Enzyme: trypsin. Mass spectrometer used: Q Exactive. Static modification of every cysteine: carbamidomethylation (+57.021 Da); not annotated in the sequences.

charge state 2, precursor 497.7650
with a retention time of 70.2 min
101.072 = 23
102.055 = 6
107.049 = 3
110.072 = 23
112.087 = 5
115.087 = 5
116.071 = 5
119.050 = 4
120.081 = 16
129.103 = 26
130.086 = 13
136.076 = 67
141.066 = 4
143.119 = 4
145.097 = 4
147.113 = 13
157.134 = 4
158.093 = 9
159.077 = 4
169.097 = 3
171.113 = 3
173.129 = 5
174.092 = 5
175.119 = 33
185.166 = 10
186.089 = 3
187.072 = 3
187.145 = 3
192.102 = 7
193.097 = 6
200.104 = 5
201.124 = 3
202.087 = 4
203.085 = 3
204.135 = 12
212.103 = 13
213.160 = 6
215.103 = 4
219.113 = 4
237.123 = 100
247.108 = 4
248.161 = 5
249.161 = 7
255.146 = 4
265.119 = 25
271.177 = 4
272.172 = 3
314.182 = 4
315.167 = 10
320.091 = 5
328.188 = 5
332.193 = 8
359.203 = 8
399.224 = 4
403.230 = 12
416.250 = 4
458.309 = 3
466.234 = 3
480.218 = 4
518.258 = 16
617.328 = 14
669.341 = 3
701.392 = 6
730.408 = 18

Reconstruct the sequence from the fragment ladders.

Precursor m/z = 497.7650, charge = 2+, neutral mass = 993.515 Da.

The y-ion series, read from the C-terminus, with a start of 19.018 (water plus a proton):
y1 147.113: +128.095 = K
y2 204.135: +57.022 = G
y3 332.193: +128.058 = Q
y4 403.230: +71.037 = A
y5 518.258: +115.028 = D
y6 617.328: +99.070 = V
y7 730.408: +113.080 = L/I
The last y ion falls 264.11 short of MH+, which corresponds to a gap consistent with T + Y

Reading, N- to C-terminus: (264.11 Da)LVDAQGK (unresolved stretches are given as masses). Read L as L or I.

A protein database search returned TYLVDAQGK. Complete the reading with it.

TY weighs 264.111, for the gap of 264.11.
Its calculated mass is 993.513 Da, and the precursor gives 993.515.

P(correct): 0.99
Assigned peaks:
* 147.113 = y1
* 204.135 = y2
* 332.193 = y3
* 403.230 = y4
* 518.258 = y5
* 617.328 = y6
* 730.408 = y7
* 265.119 = b2
* 129.103 = y1-18
* 130.086 = y1-17
* 314.182 = y3-18
* 315.167 = y3-17
* 247.108 = b2-18
* 237.123 = a2
* 158.093 = int. QG-28
* 159.077 = int. DA-28
* 185.166 = int. LV-28
* 186.089 = int. QG
* 187.072 = int. DA
* 200.104 = int. AQ
* 213.160 = int. LV
* 215.103 = int. VD
* 328.188 = int. LVD
* 399.224 = int. LVDA
* 101.072 = Q immonium
* 136.076 = Y immonium